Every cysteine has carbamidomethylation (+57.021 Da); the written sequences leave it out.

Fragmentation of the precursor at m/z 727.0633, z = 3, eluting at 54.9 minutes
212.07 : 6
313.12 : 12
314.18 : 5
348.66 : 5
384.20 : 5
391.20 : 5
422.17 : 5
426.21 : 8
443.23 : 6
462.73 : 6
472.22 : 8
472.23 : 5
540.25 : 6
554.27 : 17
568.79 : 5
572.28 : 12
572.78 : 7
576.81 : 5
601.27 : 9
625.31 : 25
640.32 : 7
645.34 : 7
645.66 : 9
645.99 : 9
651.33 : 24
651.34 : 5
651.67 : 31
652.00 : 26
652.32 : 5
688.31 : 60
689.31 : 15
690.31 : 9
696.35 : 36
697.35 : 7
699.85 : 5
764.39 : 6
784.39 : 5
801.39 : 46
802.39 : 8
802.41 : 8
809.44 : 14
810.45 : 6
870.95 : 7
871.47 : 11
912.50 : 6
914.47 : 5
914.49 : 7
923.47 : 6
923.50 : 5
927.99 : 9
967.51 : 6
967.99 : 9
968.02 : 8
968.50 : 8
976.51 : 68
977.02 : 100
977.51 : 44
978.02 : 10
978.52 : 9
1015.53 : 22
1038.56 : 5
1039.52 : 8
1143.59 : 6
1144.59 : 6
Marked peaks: b4-17 at 422.17, y4 at 472.22, b5 at 540.25, y10(2+) at 572.28, y5 at 601.27, a6 at 625.31, y18(3+) at 651.67, y6 at 688.31, y6 M+1 at 689.31, y13(2+) at 699.85, y7-17 at 784.39, y7 at 801.39, y7 M+1 at 802.39, y16(2+) at 871.47, y8 at 914.49, b9 at 923.47, y17(2+) at 927.99, y18-17(2+) or y18-18(2+) at 967.99, y18(2+) at 977.02, y9 at 1015.53, y10 at 1143.59
Rank 1: INPNTLQAAIQTLLSESHTK (very strong)
Chemical formula: C94H159N27O32
Monoisotopic mass: 2178.1644 Da
Intensity explained: 46%
From protein: Ribosomal protein (A0A7L5NXZ3)
Protein positions: 4-23
Residues whose order the peaks leave open: I1-N2, L6-Q7, S17-K20

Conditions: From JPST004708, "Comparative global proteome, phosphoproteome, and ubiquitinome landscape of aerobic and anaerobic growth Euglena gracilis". Sample species: Euglena gracilis. Guanidine lysis, reduction/alkylation, methanol/chloroform precipitation, Trypsin/Lys-C digestion; K-epsilon-GG peptide immunoaffinity enrichment; nanoElute 2 LC with timsTOF HT, 60 min DDA, FragPipe search. Experimental condition: strain: NIES-48; material: cells; treatment: anaerobic (sealed, dark, no shaking, 2 days); medium: nitrogen-free modified Cramer-Myers medium pH 3.5; extract: K-epsilon-GG ubiquitin remnant peptide enrichment; method: timsTOF HT, 60 min gradient, DDA. enzyme=trypsin. Fragments were measured at unit resolution, so match them within 0.5 m/z.